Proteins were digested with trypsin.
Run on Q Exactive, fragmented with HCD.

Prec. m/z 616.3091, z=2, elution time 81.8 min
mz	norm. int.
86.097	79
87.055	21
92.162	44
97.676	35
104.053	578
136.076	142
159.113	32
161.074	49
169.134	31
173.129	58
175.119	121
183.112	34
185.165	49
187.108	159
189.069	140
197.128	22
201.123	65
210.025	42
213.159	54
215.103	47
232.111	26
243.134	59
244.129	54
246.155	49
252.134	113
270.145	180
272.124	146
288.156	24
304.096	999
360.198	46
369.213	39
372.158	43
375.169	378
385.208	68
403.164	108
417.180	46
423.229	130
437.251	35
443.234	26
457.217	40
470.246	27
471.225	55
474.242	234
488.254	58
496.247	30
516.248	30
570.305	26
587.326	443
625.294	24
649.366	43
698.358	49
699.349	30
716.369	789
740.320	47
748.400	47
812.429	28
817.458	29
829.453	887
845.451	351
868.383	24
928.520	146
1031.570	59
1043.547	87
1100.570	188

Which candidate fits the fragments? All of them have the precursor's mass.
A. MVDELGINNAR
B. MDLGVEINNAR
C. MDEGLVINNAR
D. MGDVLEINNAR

D

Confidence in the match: high, 99%
Assignments:
| m/z | ion |
|---|---|
| 86.10 | Imm-L/I |
| 87.06 | Imm-N |
| 104.05 | Imm-M |
| 161.07 | a2 |
| 175.12 | y1 |
| 185.17 | internal VL-CO |
| 187.11 | internal DV-CO |
| 189.07 | b2 |
| 213.16 | internal VL |
| 215.10 | internal DV |
| 243.13 | internal LE |
| 246.16 | y2 |
| 272.12 | internal GDV |
| 304.10 | b3 |
| 360.20 | y3 |
| 375.17 | a4 |
| 385.21 | internal GDVL |
| 403.16 | b4 |
| 457.22 | y4-NH3 |
| 474.24 | y4 |
| 488.25 | a5 |
| 516.25 | b5 |
| 570.31 | y5-NH3 |
| 587.33 | y5 |
| 698.36 | y6-H2O |
| 716.37 | y6 |
| 812.43 | y7-NH3 |
| 829.45 | y7 |
| 928.52 | y8 |
| 1043.55 | y9 |
| 1100.57 | y10 |
Probably co-isolated: VPPVAGAGPAYQDEYGTR [z=3] - b2 197.13, y5 625.29, b8 649.37, y6 740.32, b10 817.46, y7 868.38